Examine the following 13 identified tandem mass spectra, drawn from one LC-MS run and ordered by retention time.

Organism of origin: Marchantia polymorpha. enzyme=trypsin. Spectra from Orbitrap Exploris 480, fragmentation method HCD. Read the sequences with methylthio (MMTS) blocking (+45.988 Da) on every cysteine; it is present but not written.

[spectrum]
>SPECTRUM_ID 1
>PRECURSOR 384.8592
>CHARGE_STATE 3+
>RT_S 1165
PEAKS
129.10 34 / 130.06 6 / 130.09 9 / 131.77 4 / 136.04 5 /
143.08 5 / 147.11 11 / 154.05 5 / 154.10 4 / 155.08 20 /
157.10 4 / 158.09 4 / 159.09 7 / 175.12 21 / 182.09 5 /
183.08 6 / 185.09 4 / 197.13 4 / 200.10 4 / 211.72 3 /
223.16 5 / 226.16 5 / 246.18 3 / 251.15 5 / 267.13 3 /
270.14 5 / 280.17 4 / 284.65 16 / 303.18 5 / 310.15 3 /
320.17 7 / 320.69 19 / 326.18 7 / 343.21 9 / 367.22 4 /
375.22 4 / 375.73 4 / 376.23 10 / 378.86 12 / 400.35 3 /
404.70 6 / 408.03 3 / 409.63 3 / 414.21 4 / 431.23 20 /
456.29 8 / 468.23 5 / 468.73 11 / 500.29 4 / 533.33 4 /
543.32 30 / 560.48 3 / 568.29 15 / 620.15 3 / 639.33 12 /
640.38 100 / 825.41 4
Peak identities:
175.12 → y1
303.18 → y2
431.23 → y3
568.29 → y4
284.65 → y4^2+
639.33 → y5
320.17 → y5^2+
825.41 → y6
200.10 → b2
158.09 → y1-NH3
414.21 → y3-NH3
404.70 → y6-NH3^2+
468.73 → y7-NH3^2+
182.09 → b2-H2O
183.08 → b2-NH3
310.15 → b3-H2O
378.86 → precursor-H2O^3+
159.09 → imm. W
Peptide: QAQWAHQQR
Conf.: 0.99
Modifications: none
Formula: C49H73N19O14
Share of listed intensity explained: 30%
Bonds covered: 7 of 8

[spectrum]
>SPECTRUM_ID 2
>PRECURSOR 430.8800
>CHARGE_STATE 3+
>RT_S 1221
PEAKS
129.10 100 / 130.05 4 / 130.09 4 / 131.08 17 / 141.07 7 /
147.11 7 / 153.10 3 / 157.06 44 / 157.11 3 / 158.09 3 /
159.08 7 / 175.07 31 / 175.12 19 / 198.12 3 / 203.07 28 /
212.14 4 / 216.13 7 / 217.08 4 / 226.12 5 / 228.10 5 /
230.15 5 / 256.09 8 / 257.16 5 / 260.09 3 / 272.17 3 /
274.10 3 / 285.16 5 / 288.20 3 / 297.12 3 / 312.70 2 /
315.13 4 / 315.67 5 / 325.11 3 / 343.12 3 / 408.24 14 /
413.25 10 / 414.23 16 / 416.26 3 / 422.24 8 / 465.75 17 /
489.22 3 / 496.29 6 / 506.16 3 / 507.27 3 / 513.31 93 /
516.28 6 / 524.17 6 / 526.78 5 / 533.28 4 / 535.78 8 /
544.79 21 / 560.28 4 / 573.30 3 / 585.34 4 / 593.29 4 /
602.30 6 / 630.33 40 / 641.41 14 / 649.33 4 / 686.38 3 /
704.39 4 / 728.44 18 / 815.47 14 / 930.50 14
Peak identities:
175.12 → y1
288.20 → y2
416.26 → y3
513.31 → y4
257.16 → y4^2+
641.41 → y5
728.44 → y6
815.47 → y7
408.24 → y7^2+
930.50 → y8
465.75 → y8^2+
516.28 → y9^2+
544.79 → y10^2+
602.30 → y11^2+
203.07 → b2
260.09 → b3
157.11 → y1-H2O
158.09 → y1-NH3
496.29 → y4-NH3
312.70 → y5-NH3^2+
507.27 → y9-H2O^2+
535.78 → y10-H2O^2+
593.29 → y11-H2O^2+
343.12 → b4-H2O
175.07 → a2
131.08 → GT-CO internal
141.07 → GT-H2O internal
159.08 → GT internal
198.12 → PQ-CO internal
216.13 → SK internal
217.08 → TD internal
226.12 → PQ internal
256.09 → DGT-H2O internal
274.10 → DGT internal
Peptide: SDGTDSSKPQLR
Conf.: 0.99
Modifications: none
Formula: C51H87N17O22
Share of listed intensity explained: 56%
Bonds covered: 11 of 11

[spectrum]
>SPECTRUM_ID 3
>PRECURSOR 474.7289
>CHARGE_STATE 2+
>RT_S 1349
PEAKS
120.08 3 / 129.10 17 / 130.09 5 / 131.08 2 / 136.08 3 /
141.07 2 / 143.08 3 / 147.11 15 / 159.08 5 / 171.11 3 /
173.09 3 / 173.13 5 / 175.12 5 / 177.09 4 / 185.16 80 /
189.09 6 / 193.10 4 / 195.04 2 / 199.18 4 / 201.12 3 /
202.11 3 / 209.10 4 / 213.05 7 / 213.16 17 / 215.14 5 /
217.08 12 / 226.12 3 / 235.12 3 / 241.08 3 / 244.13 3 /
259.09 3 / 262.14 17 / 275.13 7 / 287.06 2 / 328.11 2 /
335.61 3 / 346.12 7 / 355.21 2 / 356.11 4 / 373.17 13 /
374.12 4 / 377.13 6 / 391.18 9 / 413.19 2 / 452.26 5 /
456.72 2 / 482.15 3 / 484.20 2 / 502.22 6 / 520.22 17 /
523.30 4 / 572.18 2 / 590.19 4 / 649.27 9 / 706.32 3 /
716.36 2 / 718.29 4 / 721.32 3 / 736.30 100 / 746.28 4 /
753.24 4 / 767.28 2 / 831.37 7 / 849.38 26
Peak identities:
147.11 → y1
262.14 → y2
391.18 → y3
520.22 → y4
649.27 → y5
736.30 → y6
849.38 → y7
213.16 → b2
129.10 → y1-H2O
130.09 → y1-NH3
244.13 → y2-H2O
373.17 → y3-H2O
502.22 → y4-H2O
718.29 → y6-H2O
831.37 → y7-H2O
185.16 → a2
173.13 → LS-CO internal
189.09 → SE-CO internal
201.12 → LS internal
217.08 → SE internal
241.08 → EE-H2O internal
259.09 → EE internal
328.11 → SEE-H2O internal
346.12 → SEE internal
356.11 → EED-H2O internal
374.12 → EED internal
Peptide: VLSEEEDK
Conf.: 0.99
Modifications: none
Formula: C39H65N9O18
Share of listed intensity explained: 75%
Bonds covered: 7 of 7

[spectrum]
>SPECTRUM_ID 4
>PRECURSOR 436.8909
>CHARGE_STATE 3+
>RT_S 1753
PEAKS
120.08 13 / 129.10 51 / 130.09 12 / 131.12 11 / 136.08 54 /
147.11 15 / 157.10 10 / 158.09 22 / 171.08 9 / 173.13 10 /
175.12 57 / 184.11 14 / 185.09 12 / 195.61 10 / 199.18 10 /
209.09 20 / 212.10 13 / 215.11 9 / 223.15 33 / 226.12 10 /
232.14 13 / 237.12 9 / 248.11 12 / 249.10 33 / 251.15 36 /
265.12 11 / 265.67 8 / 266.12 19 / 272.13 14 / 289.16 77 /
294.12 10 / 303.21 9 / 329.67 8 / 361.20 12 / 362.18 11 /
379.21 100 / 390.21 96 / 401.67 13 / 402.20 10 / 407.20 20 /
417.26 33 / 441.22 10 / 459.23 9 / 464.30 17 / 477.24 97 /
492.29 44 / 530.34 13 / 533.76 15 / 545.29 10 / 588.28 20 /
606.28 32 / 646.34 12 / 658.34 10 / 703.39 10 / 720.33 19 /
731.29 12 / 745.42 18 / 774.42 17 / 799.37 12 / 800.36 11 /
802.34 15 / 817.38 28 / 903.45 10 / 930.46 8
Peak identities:
175.12 → y1
232.14 → y2
289.16 → y3
390.21 → y4
195.61 → y4^2+
477.24 → y5
606.28 → y6
720.33 → y7
817.38 → y8
930.46 → y9
379.21 → b3
492.29 → b4
703.39 → b6
158.09 → y1-NH3
215.11 → y2-NH3
272.13 → y3-NH3
459.23 → y5-H2O
588.28 → y6-H2O
799.37 → y8-H2O
800.36 → y8-NH3
361.20 → b3-H2O
362.18 → b3-NH3
464.30 → a4
184.11 → PN-CO internal
212.10 → PN internal
223.15 → HL-CO internal
251.15 → HL internal
266.12 → QH internal
Peptide: IQHLPNESTGGR
Conf.: 0.99
Modifications: none
Formula: C54H89N19O19
Share of listed intensity explained: 60%
Bonds covered: 9 of 11

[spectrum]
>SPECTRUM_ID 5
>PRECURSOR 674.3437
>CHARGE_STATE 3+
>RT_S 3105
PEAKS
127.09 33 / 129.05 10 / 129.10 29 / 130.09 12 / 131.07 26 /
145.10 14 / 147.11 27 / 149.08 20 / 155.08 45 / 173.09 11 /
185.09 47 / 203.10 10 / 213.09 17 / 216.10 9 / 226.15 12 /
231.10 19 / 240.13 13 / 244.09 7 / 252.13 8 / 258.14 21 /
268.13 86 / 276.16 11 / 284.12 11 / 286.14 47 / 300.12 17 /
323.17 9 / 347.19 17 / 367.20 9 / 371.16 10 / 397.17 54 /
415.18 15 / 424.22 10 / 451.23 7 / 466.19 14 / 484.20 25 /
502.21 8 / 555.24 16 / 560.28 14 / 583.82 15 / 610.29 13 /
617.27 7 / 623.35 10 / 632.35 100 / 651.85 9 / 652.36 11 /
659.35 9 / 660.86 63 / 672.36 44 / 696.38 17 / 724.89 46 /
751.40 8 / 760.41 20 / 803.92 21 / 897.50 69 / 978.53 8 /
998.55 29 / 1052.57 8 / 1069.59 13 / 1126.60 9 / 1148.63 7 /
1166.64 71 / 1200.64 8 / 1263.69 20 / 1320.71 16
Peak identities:
147.11 → y1
276.16 → y2
347.19 → y3
672.36 → y6
897.50 → y8
998.55 → y9
1069.59 → y10
1166.64 → y11
583.82 → y11^2+
1263.69 → y12
632.35 → y12^2+
1320.71 → y13
660.86 → y13^2+
696.38 → y14^2+
724.89 → y15^2+
760.41 → y16^2+
803.92 → y17^2+
185.09 → b2
286.14 → b3
415.18 → b4
502.21 → b5
129.10 → y1-H2O
130.09 → y1-NH3
1148.63 → y11-H2O
623.35 → y12-H2O^2+
651.85 → y13-H2O^2+
751.40 → y16-H2O^2+
268.13 → b3-H2O
397.17 → b4-H2O
484.20 → b5-H2O
555.24 → b6-H2O
258.14 → a3
127.09 → GP-CO internal
145.10 → AT-CO internal
155.08 → GP internal
173.09 → AT internal
203.10 → TE-CO internal
213.09 → TE-H2O internal
216.10 → SAG internal
226.15 → PK internal
231.10 → TE internal
252.13 → GPP internal
323.17 → AGPP internal
367.20 → PPAT internal
652.36 → y13-H2O^2+ isotope
Peptide: (+42.01)-AATESAGAGPPATPKPVEAEK
Conf.: 0.99
Modifications: acetylation on the N-terminus
Formula: C87H141N23O32
Share of listed intensity explained: 84%
Bonds covered: 16 of 20

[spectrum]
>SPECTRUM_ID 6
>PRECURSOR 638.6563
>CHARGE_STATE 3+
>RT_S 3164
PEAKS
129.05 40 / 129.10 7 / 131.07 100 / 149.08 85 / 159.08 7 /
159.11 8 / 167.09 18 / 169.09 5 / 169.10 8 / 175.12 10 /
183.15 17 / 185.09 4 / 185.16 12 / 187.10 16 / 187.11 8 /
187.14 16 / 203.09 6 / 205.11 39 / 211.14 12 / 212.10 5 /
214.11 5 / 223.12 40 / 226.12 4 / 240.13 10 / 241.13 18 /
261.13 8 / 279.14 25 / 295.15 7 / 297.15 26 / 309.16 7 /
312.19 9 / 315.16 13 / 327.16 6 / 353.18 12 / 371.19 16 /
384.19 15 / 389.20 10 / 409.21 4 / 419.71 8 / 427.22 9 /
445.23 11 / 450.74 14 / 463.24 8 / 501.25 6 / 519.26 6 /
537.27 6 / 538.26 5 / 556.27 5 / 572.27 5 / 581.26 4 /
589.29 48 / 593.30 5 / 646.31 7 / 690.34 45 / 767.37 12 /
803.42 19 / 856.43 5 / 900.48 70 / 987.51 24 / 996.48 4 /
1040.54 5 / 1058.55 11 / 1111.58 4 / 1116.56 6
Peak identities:
175.12 → y1
589.29 → y5
295.15 → y5^2+
690.34 → y6
803.42 → y7
900.48 → y8
450.74 → y8^2+
987.51 → y9
1058.55 → y10
187.11 → b2
556.27 → b6
187.10 → y3-H2O^2+
572.27 → y5-NH3
1040.54 → y10-H2O
1111.58 → y11-H2O
169.10 → b2-H2O
240.13 → b3-H2O
538.26 → b6-H2O
767.37 → b9-H2O
996.48 → b12-H2O
159.11 → a2
312.19 → PIT internal
327.16 → SPAA internal
Peptide: VSANSPAASAASPITPTSER
Conf.: 0.90
Modifications: none
Formula: C79H132N24O31
Share of listed intensity explained: 35%
Bonds covered: 9 of 19

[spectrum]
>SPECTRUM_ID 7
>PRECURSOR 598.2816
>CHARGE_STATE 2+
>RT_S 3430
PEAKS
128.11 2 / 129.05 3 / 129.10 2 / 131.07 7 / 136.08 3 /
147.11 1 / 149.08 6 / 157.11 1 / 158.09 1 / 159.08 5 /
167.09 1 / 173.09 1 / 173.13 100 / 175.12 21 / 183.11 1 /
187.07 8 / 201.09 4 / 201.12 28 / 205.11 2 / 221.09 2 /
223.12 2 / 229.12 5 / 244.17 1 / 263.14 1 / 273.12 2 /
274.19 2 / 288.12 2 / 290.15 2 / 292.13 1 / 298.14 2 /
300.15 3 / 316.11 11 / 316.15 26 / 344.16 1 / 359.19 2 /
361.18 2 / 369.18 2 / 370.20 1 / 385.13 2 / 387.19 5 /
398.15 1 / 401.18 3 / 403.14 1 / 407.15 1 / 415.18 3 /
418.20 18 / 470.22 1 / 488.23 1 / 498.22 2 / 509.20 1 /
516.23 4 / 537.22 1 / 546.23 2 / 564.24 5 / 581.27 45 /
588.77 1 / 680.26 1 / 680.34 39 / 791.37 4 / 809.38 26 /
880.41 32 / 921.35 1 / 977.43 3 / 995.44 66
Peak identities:
175.12 → y1
290.15 → y2
361.18 → y3
418.20 → y4
581.27 → y5
680.34 → y6
809.38 → y7
880.41 → y8
995.44 → y9
201.12 → b2
316.15 → b3
387.19 → b4
516.23 → b5
157.11 → y1-H2O
158.09 → y1-NH3
273.12 → y2-NH3
344.16 → y3-NH3
401.18 → y4-NH3
564.24 → y5-NH3
791.37 → y7-H2O
977.43 → y9-H2O
183.11 → b2-H2O
298.14 → b3-H2O
369.18 → b4-H2O
173.13 → a2
359.19 → a4
488.23 → a5
159.08 → DA-CO internal
173.09 → AE-CO internal
187.07 → DA internal
201.09 → AE internal
221.09 → YG internal
229.12 → LD internal
263.14 → VY internal
292.13 → YGA internal
300.15 → LDA internal
316.11 → DAE internal
407.15 → YGAD internal
415.18 → DAEV internal
136.08 → imm. Y
Peptide: SLDAEVYGADR
Conf.: 0.99
Modifications: none
Formula: C50H78N14O20
Share of listed intensity explained: 91%
Bonds covered: 9 of 10

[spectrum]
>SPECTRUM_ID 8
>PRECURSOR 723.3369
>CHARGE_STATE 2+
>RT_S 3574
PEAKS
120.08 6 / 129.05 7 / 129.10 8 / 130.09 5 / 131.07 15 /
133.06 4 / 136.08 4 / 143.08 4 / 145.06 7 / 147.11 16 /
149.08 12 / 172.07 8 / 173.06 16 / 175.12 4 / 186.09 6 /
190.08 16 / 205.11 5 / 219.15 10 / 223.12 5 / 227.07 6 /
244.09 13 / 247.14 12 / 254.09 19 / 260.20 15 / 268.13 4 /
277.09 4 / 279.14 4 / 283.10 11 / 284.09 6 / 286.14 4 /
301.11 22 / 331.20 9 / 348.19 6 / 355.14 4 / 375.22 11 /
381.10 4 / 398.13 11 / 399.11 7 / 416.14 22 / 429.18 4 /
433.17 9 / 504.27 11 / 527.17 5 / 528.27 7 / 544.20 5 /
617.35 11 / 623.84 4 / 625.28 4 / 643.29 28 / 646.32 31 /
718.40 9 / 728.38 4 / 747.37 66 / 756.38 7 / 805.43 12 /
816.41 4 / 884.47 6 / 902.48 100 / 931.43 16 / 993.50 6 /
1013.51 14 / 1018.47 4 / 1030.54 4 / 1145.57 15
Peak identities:
147.11 → y1
260.20 → y2
375.22 → y3
504.27 → y4
617.35 → y5
718.40 → y6
805.43 → y7
902.48 → y8
1030.54 → y9
1145.57 → y10
173.06 → b2
301.11 → b3
416.14 → b4
544.20 → b5
129.10 → y1-H2O
130.09 → y1-NH3
884.47 → y8-H2O
1013.51 → y9-NH3
283.10 → b3-H2O
284.09 → b3-NH3
398.13 → b4-H2O
399.11 → b4-NH3
527.17 → b5-NH3
145.06 → a2
186.09 → GQ internal
244.09 → QD internal
268.13 → PST-H2O internal
286.14 → PST internal
528.27 → PSTLE internal
643.29 → PSTLED internal
Peptide: DGQDQPSTLEDIK
Conf.: 0.99
Modifications: none
Formula: C59H96N16O26
Share of listed intensity explained: 56%
Bonds covered: 11 of 12

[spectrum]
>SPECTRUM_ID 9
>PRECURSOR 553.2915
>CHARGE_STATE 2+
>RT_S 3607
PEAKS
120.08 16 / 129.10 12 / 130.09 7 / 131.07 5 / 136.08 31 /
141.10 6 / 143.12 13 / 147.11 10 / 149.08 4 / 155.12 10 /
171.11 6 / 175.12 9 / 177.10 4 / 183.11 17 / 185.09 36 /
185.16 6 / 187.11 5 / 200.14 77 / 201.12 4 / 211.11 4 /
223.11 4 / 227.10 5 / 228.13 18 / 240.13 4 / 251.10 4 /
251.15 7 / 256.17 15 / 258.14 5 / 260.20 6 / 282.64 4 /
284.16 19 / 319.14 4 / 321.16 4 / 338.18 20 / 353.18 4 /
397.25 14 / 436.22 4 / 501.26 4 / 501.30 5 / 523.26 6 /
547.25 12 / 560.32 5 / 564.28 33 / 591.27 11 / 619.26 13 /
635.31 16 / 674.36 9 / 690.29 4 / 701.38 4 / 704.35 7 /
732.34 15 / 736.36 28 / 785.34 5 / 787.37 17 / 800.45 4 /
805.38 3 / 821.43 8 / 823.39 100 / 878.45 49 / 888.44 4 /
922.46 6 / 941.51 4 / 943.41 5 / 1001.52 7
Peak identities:
147.11 → y1
260.20 → y2
397.25 → y3
560.32 → y4
674.36 → y5
821.43 → y6
878.45 → y7
228.13 → b2
129.10 → y1-H2O
130.09 → y1-NH3
211.11 → b2-NH3
200.14 → a2
319.14 → GFN internal
120.08 → imm. F
136.08 → imm. Y
Peptide: NLGFNYHLK
Conf.: 0.99
Modifications: none
Formula: C52H76N14O13
Share of listed intensity explained: 34%
Bonds covered: 7 of 8
Likely co-fragmented peptide: SKEEESPVEEVAVVAEPEKK (4+), giving y4 501.30, b6 690.29, y6 701.38, y7 800.45

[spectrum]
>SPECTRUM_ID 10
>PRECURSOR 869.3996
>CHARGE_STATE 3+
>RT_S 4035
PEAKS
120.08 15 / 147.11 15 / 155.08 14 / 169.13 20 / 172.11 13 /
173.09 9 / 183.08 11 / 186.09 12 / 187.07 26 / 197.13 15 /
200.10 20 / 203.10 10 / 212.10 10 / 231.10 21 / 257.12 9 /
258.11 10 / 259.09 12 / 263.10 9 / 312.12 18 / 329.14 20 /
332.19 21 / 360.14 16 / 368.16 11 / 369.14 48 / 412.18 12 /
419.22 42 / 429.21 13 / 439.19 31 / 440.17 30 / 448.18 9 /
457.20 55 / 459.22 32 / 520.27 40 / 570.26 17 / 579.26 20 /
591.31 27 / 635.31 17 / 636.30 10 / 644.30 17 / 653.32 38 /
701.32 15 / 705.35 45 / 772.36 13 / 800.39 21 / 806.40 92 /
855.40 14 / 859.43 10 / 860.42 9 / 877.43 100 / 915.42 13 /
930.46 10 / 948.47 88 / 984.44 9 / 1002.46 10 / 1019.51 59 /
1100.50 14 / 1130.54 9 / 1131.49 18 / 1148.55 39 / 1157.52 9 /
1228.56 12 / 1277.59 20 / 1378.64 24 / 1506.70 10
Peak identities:
147.11 → y1
332.19 → y3
419.22 → y4
520.27 → y5
591.31 → y6
705.35 → y7
806.40 → y8
877.43 → y9
948.47 → y10
1019.51 → y11
1148.55 → y12
1277.59 → y13
1378.64 → y14
1506.70 → y16
200.10 → b2
329.14 → b3
457.20 → b5
653.32 → b7
800.39 → b8
915.42 → b9
1100.50 → b11
1157.52 → b12
1228.56 → b13
859.43 → y9-H2O
930.46 → y10-H2O
1130.54 → y12-H2O
183.08 → b2-NH3
312.12 → b3-NH3
368.16 → b4-H2O
369.14 → b4-NH3
439.19 → b5-H2O
440.17 → b5-NH3
635.31 → b7-H2O
172.11 → a2
429.21 → a5
155.08 → AT-H2O internal
169.13 → PV-CO internal
173.09 → AT internal
186.09 → GQ internal
187.07 → EG internal
197.13 → PV internal
203.10 → TE-CO internal
231.10 → TE internal
257.12 → QGA internal
258.11 → AEG internal
259.09 → EE internal
263.10 → FD internal
360.14 → TEE internal
448.18 → FDGQ internal
459.22 → PVFD internal
644.30 → PVFDGQ internal
120.08 → imm. F
Peptide: QAEGAPVFDGQGATEEAAATNATSGQK
Conf.: 0.99
Modifications: none
Formula: C107H168N32O44
Share of listed intensity explained: 89%
Bonds covered: 21 of 26

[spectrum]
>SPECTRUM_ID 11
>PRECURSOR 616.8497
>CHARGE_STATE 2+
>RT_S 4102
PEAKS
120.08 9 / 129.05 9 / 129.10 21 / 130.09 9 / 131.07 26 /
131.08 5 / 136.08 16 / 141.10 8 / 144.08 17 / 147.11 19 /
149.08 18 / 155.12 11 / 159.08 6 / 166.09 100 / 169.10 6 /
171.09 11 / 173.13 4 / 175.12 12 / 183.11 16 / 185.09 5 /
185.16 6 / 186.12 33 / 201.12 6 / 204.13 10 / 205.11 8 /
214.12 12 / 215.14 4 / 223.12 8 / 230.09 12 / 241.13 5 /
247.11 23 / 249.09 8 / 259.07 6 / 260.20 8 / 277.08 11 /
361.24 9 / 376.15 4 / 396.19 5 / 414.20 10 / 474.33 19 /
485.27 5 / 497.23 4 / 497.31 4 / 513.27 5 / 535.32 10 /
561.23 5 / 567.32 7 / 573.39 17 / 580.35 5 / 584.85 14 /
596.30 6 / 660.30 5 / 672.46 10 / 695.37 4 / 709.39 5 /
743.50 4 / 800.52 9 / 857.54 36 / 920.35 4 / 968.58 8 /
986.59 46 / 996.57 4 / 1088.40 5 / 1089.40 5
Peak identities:
147.11 → y1
260.20 → y2
361.24 → y3
474.33 → y4
573.39 → y5
672.46 → y6
743.50 → y7
800.52 → y8
857.54 → y9
986.59 → y10
567.32 → y11^2+
247.11 → b2
376.15 → b3
561.23 → b6
660.30 → b7
129.10 → y1-H2O
130.09 → y1-NH3
968.58 → y10-H2O
535.32 → y11-CH4SO^2+
183.11 → b2-CH4SO
497.23 → b6-CH4SO
596.30 → b7-CH4SO
695.37 → b8-CH4SO
584.85 → precursor-CH4SO^2+
Peptide: VM(+15.99)EGGAVVLTLK
Conf.: 0.99
Modifications: oxidation on M2
Formula: C54H97N13O17S
Share of listed intensity explained: 41%
Bonds covered: 11 of 11

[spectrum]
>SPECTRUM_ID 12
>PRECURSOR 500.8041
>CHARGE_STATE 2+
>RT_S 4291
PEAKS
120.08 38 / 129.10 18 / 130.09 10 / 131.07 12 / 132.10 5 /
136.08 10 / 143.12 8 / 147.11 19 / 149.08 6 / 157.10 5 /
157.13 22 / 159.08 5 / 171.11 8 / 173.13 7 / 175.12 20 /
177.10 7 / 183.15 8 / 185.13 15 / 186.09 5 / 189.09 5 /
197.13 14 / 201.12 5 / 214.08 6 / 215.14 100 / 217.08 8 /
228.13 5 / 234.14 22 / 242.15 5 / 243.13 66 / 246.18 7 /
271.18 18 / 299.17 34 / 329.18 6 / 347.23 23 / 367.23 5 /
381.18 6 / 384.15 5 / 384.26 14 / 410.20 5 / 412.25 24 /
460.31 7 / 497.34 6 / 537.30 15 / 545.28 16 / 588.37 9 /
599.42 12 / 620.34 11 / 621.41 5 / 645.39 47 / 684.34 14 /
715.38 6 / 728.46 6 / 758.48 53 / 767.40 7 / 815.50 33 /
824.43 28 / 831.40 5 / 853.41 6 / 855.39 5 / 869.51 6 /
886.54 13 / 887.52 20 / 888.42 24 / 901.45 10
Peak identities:
147.11 → y1
234.14 → y2
347.23 → y3
460.31 → y4
588.37 → y6
645.39 → y7
758.48 → y8
887.52 → y9
243.13 → b2
129.10 → y1-H2O
130.09 → y1-NH3
869.51 → y9-H2O
215.14 → a2
186.09 → GGA internal
228.13 → LGG internal
242.15 → GAI internal
299.17 → LGGA internal
Peptide: LELGGAIISK
Conf.: 0.99
Modifications: none
Formula: C45H81N11O14
Share of listed intensity explained: 46%
Bonds covered: 8 of 9
Likely co-fragmented peptide: LGFM(+15.99)SGFVK (2+), giving b2 171.11, y2 246.18, y5 537.30, y6 684.34, y7 831.40, y8 888.42

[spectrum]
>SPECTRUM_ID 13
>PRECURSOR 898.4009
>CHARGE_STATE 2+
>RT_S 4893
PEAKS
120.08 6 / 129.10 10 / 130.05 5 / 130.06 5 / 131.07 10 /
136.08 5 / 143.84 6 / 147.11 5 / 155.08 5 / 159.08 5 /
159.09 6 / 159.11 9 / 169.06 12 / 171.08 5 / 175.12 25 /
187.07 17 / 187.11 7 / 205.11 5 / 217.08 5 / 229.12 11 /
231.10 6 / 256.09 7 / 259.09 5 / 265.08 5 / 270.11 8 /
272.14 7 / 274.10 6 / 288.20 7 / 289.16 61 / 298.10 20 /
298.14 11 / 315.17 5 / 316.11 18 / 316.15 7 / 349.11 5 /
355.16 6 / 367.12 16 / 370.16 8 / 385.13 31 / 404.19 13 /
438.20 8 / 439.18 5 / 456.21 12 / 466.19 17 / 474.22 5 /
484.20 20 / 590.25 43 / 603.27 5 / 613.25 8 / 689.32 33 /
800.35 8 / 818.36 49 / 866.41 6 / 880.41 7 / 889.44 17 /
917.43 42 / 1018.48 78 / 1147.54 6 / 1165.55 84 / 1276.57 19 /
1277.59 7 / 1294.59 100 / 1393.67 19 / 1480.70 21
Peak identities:
175.12 → y1
289.16 → y2
404.19 → y3
590.25 → y5
689.32 → y6
818.36 → y7
917.43 → y8
1018.48 → y9
1165.55 → y10
1294.59 → y11
1393.67 → y12
1480.70 → y13
187.07 → b2
316.11 → b3
272.14 → y2-NH3
800.35 → y7-H2O
1147.54 → y10-H2O
169.06 → b2-H2O
298.10 → b3-H2O
385.13 → b4-H2O
484.20 → b5-H2O
613.25 → b6-H2O
159.08 → a2
159.11 → SV-CO internal
187.11 → SV internal
217.08 → ES internal
229.12 → VE internal
256.09 → GES-H2O internal
274.10 → GES internal
298.14 → ESV-H2O internal
316.15 → ESV internal
120.08 → imm. F
Peptide: EGESVEFTVEVGEDNR
Conf.: 0.99
Modifications: none
Formula: C74H114N20O32
Share of listed intensity explained: 76%
Bonds covered: 13 of 15